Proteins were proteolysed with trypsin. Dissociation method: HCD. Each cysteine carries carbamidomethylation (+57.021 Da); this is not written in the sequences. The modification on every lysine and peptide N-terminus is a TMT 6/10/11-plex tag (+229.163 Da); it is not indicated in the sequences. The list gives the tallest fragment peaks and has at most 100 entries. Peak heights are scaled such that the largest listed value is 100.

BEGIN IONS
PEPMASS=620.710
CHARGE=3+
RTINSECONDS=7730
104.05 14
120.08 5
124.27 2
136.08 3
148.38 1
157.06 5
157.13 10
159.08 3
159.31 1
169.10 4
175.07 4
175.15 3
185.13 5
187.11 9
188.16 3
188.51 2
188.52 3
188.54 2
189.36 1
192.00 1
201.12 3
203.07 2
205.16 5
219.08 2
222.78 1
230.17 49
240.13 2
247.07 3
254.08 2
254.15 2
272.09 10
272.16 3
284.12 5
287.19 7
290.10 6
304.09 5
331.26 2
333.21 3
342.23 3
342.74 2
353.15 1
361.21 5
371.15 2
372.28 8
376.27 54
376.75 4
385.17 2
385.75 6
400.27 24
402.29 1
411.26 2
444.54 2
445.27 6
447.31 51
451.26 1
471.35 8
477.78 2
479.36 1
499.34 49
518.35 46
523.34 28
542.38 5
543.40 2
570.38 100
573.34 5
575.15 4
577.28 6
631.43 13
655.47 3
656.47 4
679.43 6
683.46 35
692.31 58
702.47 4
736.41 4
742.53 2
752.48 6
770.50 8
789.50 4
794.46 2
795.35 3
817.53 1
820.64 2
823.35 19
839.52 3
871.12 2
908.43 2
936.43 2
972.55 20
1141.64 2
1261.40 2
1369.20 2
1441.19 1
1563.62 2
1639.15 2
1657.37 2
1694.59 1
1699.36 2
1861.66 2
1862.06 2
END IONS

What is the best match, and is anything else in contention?
1. GLVAISSDVSALAAK | 99%

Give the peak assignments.
mz,ion
157.06,int SS-H2O
157.13,int AI-CO
159.08,int SA
169.10,int VS-H2O
175.07,int SS
185.13,int AI
187.11,int VS
201.12,int IS
203.07,int SD
230.17,cleaved tag
254.15,int AIS-H2O
272.09,int SSD-H2O
272.16,int AIS
287.19,b1
290.10,int SSD
372.28,a2
376.27,y1
400.27,b2
447.31,y2
471.35,a3
499.34,b3
518.35,y3
542.38,a4
570.38,b4
631.43,y4
655.47,a5
683.46,b5
702.47,y5
752.48,b6-H2O
770.50,b6
789.50,y6
839.52,b7-H2O
972.55,b8

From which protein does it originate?
Acetyltransferase component of pyruvate dehydrogenase complex (DLAT, A0A671VAA6), residues 529 to 543.

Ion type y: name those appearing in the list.
y1, y2, y3, y4, y5 and y6.

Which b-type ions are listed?
b1, b2, b3, b4, b5, b6 and b8.